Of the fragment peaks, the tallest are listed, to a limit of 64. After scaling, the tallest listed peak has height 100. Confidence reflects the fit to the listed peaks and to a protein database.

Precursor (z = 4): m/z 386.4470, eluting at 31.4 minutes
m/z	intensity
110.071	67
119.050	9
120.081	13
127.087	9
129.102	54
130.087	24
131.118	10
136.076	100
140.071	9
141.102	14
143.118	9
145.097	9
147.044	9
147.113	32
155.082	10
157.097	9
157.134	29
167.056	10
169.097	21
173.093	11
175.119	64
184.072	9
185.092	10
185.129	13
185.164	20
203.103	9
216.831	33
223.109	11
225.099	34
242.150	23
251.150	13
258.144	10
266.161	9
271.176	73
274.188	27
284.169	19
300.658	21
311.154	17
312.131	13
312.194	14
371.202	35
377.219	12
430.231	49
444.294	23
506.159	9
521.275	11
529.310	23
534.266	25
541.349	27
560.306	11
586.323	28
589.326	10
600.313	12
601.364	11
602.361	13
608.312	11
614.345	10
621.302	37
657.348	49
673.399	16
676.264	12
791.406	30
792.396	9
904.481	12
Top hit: VNNSSHIGLSYSHK
Certainty: 99%
Mods: none
Elemental formula: C66H103N21O22
Theoretical neutral mass: 1541.7587 Da
Intensity explained: 37%
Bonds covered: 9 of 13
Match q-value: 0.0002
Precursor neutral mass: 1541.759 Da
Peak annotations: {"immonium H": 110.071, "y1-H2O": 129.102, "y1-NH3": 130.087, "immonium Y": 136.076, "y1": 147.113, "int. GLS": 258.144, "y2-H2O": 266.161, "y2": 284.169, "y5++": 311.154, "int. SSH": 312.131, "y3": 371.202, "y9++": 521.275, "y4": 534.266, "y11++": 608.312, "y5": 621.302, "y7": 791.406, "y8": 904.481}

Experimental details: The proteins had been digested by trypsin. Recorded with HCD fragmentation (instrument: Q Exactive HF-X).